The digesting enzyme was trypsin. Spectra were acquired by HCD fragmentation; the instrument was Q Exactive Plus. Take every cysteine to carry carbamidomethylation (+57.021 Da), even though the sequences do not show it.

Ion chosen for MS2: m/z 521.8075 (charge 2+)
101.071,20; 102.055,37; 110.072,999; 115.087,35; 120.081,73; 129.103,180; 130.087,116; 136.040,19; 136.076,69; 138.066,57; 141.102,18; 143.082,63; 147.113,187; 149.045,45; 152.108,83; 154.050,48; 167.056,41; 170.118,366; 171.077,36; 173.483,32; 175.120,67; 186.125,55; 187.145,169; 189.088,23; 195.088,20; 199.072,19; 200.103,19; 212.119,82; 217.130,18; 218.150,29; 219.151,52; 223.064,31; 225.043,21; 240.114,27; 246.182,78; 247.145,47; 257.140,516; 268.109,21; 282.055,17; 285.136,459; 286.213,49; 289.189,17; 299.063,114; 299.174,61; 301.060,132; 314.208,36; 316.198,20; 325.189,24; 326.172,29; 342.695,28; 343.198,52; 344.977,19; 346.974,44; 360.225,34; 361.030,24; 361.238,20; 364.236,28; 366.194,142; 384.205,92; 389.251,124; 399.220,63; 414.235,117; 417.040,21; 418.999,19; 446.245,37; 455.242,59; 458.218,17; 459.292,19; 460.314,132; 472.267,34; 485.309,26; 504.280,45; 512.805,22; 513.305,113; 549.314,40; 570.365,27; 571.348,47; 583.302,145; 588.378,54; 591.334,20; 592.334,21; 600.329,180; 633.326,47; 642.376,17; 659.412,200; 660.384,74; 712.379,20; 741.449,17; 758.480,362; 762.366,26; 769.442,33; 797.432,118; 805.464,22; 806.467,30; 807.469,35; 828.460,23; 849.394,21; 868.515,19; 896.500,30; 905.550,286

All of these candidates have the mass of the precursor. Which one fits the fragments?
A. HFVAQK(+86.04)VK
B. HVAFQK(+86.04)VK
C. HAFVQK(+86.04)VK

A = HFVAQK(+86.04)VK.

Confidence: high
Interpreted peaks: imm(Q) (101.071), imm(H) (110.072), imm(F) (120.081), y1-H2O (129.103), y1-NH3 (130.087), y1 (147.113), AQ internal (200.103), FV-CO internal (219.151), y2 (246.182), FV internal (247.145), a2 (257.140), b2 (285.136), K(+86.04)V-CO internal (286.213), VAQ internal (299.174), K(+86.04)V internal (314.208), QK(+86.04) internal (343.198), b3-H2O (366.194), b3 (384.205), b6(2+) (399.220), AQK(+86.04) internal (414.235), FVAQ internal (446.245), b4 (455.242), y3 (460.314), prec-H2O(2+) (512.805), VAQK(+86.04) internal (513.305), y4-H2O (570.365), y4-NH3 (571.348), b5 (583.302), y4 (588.378), y5 (659.412), y6-NH3 (741.449), y6 (758.480), a6 (769.442), b6 (797.432), b7 (896.500), y7 (905.550)